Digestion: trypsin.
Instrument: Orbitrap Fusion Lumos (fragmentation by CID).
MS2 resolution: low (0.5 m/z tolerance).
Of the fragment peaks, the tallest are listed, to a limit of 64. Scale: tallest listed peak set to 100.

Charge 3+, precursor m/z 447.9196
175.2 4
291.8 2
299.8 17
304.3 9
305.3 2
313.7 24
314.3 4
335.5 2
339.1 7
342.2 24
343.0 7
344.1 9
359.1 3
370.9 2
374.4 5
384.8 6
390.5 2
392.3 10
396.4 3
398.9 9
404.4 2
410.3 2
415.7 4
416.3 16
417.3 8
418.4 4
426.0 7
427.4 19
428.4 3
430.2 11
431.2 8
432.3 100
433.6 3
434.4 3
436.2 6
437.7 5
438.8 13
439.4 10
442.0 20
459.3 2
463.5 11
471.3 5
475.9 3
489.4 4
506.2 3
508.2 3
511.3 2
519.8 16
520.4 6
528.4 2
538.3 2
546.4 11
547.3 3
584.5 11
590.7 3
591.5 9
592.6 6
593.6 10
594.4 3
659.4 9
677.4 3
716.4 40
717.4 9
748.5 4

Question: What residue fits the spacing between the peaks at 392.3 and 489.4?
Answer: Delta = 97.1; match: proline (P) (residue mass 97.1).

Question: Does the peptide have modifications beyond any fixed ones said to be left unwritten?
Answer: Reportable modification: yes; a TMTpro tag on the N-terminus.

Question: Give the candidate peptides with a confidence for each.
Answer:
* (+304.21)-SPHGLELER (prob. 0.99)

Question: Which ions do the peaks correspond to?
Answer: y1 (175.2), y2 (304.3), b3²⁺ (313.7), b4²⁺ (342.2), b1 (392.3), b5²⁺ (398.9), y3 (417.3), y7²⁺ (427.4), precursor-H2O³⁺ (442.0), b6²⁺ (463.5), y8²⁺ (475.9), b2 (489.4), b7²⁺ (519.8), y4 (546.4), y4 13C (547.3), b8²⁺ (584.5), y5 (659.4), y6 (716.4), y6 13C (717.4)

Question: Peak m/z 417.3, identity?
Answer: Assignment for m/z 417.3: y3, i.e. the last 3 residues (LER), charge 1+.

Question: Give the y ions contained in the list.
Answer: y1, y2, y3, y4, y5, y6, y7 and y8.

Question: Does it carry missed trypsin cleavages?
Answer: Zero.

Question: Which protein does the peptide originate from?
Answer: Collagen alpha-1(XVIII) chain (Col18a1, A0A8I6GLR1), residues 648 to 656.